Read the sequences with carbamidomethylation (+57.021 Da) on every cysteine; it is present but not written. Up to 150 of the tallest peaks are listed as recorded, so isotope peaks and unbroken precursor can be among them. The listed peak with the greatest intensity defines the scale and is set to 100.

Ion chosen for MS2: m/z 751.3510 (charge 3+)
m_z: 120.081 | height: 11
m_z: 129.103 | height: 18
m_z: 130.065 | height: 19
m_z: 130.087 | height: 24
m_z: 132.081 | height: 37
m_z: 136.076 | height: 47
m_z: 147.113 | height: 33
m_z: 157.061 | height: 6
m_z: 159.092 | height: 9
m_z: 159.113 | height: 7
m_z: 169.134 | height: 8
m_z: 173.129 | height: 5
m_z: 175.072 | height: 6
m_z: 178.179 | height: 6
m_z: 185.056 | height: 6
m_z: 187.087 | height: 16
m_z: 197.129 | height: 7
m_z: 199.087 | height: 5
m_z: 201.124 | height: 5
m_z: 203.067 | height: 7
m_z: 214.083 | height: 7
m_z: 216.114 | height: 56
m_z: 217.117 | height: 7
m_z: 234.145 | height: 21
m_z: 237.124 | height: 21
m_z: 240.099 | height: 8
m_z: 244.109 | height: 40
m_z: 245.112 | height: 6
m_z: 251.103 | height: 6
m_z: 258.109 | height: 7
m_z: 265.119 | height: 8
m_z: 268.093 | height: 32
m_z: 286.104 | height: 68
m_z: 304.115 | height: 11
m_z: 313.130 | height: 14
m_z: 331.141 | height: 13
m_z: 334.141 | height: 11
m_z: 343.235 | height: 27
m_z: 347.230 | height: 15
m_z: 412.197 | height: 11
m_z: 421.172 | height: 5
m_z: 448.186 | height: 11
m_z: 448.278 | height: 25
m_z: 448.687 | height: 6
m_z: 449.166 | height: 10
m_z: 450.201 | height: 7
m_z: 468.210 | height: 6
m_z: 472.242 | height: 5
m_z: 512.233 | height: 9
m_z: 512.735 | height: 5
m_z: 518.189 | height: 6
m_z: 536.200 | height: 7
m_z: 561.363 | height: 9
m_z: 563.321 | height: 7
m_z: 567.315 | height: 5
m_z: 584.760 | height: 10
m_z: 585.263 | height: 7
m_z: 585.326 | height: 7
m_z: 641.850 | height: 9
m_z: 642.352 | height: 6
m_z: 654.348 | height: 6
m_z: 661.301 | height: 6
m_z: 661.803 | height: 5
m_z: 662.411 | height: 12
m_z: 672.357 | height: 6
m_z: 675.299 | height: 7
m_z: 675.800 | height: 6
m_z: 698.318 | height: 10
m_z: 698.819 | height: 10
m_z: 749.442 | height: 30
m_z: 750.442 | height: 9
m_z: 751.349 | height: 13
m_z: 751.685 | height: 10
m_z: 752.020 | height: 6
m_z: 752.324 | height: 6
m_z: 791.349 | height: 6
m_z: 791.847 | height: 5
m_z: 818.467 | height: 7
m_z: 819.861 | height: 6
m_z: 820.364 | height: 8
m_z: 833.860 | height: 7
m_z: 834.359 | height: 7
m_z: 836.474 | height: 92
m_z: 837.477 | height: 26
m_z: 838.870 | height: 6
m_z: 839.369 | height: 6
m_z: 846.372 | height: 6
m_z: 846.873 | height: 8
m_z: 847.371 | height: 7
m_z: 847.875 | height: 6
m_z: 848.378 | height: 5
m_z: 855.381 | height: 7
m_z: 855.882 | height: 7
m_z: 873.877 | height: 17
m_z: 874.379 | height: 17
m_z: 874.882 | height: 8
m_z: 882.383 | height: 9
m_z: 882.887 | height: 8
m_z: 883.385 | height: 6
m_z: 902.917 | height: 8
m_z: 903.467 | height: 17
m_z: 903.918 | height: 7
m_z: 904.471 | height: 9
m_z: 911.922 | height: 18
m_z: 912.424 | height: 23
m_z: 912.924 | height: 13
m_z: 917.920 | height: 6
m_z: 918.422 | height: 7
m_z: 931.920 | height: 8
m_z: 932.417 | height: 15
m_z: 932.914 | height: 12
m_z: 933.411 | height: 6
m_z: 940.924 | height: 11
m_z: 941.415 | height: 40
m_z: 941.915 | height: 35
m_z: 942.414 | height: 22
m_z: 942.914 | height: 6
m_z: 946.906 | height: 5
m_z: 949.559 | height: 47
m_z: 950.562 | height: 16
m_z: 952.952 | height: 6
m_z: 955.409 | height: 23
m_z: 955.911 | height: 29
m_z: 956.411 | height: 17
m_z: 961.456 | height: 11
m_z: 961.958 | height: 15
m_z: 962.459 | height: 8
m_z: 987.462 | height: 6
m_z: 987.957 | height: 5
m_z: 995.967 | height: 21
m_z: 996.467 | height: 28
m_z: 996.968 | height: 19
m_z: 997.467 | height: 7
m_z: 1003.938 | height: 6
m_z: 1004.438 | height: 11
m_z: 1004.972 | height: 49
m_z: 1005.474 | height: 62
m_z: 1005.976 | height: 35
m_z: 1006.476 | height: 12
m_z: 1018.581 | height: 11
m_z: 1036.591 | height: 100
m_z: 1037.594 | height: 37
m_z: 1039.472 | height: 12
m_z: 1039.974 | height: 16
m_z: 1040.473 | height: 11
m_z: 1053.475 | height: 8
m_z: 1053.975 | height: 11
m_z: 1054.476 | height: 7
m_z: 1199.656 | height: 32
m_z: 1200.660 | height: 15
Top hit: unknown

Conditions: The peptides result from digestion with trypsin. Measured on Orbitrap Fusion Lumos (HCD).